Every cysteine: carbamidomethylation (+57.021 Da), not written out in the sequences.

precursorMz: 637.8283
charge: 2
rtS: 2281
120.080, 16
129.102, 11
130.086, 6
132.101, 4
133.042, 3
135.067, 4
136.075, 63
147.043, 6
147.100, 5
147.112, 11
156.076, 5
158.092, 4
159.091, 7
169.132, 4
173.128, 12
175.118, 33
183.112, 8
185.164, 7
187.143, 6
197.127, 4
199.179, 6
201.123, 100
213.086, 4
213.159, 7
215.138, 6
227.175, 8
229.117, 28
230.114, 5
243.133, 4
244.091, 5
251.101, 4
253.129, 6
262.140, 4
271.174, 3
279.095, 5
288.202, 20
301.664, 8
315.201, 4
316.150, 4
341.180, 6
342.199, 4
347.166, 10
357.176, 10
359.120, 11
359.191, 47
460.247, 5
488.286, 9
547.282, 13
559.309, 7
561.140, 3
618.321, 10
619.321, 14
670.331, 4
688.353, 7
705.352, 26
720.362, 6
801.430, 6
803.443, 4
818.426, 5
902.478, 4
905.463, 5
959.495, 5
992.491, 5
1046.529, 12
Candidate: DLSGTLESIPDK (confident)
Modified residues: none
Elemental formula: C54H91N13O22
Theoretical neutral mass: 1273.6402 Da
Error: +1.5 ppm
Intensity explained: 38%
Bonds covered: 9 of 11
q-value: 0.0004
Source protein: Apolipoprotein C-I (Apoc1, P34928)
Location: 29-40
Organism: Mus musculus
Specificity: one end was not made by the enzyme
Order not fixed by the main ion series: D1-L2, S8-I9
Matched peaks: 129.102 -> y1-18; 130.086 -> y1-17; 147.112 -> y1; 201.123 -> a2; 229.117 -> b2; 262.140 -> y2; 316.150 -> b3; 341.180 -> y3-18; 359.191 -> y3; 559.309 -> y5; 670.331 -> y6-18; 688.353 -> y6; 801.430 -> y7; 902.478 -> y8; 959.495 -> y9; 1046.529 -> y10

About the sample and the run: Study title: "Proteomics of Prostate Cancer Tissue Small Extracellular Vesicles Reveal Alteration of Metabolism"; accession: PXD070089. Organism: Mus musculus. sEVs isolated by ultracentrifugation with an iodixanol cushion; urea lysis, reduction and alkylation, acetone precipitation, trypsin digestion, C18 desalting; label-free LC-MS/MS on a Q Exactive HF. Experimental condition: material: prostate tissue small extracellular vesicles; extract: ultracentrifugation with iodixanol density cushion. Digested with trypsin. Instrument used: Q Exactive HF. Fragmentation used: HCD.